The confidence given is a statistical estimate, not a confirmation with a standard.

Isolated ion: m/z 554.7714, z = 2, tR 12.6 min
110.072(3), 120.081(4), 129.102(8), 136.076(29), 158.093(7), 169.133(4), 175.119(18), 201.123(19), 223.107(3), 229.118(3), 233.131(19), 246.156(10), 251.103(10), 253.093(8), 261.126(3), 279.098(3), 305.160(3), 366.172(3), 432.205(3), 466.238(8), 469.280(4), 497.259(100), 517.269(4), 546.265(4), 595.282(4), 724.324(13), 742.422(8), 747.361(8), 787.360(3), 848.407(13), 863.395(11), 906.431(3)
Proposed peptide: DIREEGSFR (90%)
Molecular formula: C46H73N15O17
Neutral mass: 1107.528 Da
Stretches of unproven order: G6-S7
Matched peaks: 120.08 [F immonium]; 158.09 [y1-17]; 175.12 [y1]; 201.12 [a2]; 229.12 [b2]; 305.16 [y2-17]; 432.21 [y7-17^2+]; 466.24 [y4]; 497.26 [y8^2+]; 546.27 [p-17^2+]; 595.28 [y5]; 724.32 [y6]; 787.36 [b7]; 863.40 [y7-17]

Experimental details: The study profiles surface-exposed and secreted proteins of allergenic fungal conidia by trypsin shaving, comparing the Aspergillus fumigatus surface proteome across growth temperatures and germination stages, and extends the comparison to Alternaria alternata, Penicillium rubens and Cladosporium herbarum. The proteins underwent trypsin digestion. The peptides were measured on Q Exactive.